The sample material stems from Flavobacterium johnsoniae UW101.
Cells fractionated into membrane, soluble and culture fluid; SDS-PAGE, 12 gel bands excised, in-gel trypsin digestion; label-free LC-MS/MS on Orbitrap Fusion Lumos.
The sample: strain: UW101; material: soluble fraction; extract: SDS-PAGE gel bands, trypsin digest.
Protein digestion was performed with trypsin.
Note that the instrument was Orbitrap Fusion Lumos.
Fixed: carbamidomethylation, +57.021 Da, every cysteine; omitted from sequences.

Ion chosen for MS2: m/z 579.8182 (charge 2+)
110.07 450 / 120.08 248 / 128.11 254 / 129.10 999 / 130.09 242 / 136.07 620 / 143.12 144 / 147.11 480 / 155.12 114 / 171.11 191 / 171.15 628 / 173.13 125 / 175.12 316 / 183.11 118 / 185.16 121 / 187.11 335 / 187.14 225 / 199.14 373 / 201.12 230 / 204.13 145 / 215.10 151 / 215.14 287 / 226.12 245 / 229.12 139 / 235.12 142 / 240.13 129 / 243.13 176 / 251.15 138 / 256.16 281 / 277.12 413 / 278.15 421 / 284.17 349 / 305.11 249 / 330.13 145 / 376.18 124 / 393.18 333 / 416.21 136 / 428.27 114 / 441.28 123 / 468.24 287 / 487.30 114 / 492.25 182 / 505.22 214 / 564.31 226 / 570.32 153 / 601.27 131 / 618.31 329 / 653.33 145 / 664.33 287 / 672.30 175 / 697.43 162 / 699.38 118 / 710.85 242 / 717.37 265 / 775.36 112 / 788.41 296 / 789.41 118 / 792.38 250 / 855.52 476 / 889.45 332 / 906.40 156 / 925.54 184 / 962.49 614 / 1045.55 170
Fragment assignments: 147.11: y1 +K; 376.18: y3 +ND; 505.22: y4 +E; 618.31: y5 +I; 717.37: y6 +V; 788.41: y7 +A; 889.45: y8 +T; 1045.55: y10 +GV; 171.11: b2 +LG; 129.10: y1-H2O; 130.09: y1-NH3; 143.12: a2
Peptide: LGVTAVIENDK
Estimated confidence: high, 99%
Mods: none
Chemical formula: C50H87N13O18
Precursor error: -6.3 ppm
Matched intensity: 23%
Backbone bonds with an ion: 9 of 10
Organism: Flavobacterium johnsoniae
Order not fixed by the main ion series: N9-D10